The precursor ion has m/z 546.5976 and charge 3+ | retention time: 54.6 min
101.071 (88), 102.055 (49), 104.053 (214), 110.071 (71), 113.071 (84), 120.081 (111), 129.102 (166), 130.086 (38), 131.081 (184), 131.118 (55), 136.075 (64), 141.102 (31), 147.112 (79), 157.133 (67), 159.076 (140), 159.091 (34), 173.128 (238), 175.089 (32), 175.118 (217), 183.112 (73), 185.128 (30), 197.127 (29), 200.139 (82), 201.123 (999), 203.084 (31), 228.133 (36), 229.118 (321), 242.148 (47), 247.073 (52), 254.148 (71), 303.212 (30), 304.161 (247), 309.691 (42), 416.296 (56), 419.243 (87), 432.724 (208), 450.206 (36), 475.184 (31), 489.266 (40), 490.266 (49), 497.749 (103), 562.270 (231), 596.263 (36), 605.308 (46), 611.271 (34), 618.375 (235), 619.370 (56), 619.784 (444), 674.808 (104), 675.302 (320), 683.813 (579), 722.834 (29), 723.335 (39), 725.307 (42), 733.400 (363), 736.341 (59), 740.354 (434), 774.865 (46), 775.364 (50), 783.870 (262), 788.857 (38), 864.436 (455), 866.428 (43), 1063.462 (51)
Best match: ASLQDELREYEER
ID confidence: 99%
Modified residues: none
Formula: C68H108N20O27
Precursor error: +1.0 ppm
Protein: Coiled-coil domain-containing protein 39 (CCDC39, Q9UFE4)
Residues: 39-51
Taxon: Homo sapiens
Order taken from the database: L7-R8, Y10-E11
Matched peaks:
ion	m/z
Q immonium	101.071
E immonium	102.055
a2	131.081
Y immonium	136.075
b2	159.076
internal-SL-CO	173.128
y1	175.118
internal-SL-H2O	183.112
internal-SL	201.123
internal-LQ	242.148
b3-H2O	254.148
y2	304.161
y7++	497.749
y8++	562.270
y4	596.263
y9-NH3++	611.271
y9++	619.784
y10-H2O++	674.808
y10-NH3++	675.302
y10++	683.813
y5	725.307
y11++	740.354
y12-H2O++	774.865
y12-NH3++	775.364
y12++	783.870

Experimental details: Sampled organism(s): Homo sapiens. Experimental condition: material: ejaculated spermatozoa. The enzyme used for digestion was trypsin. Frag. method: HCD.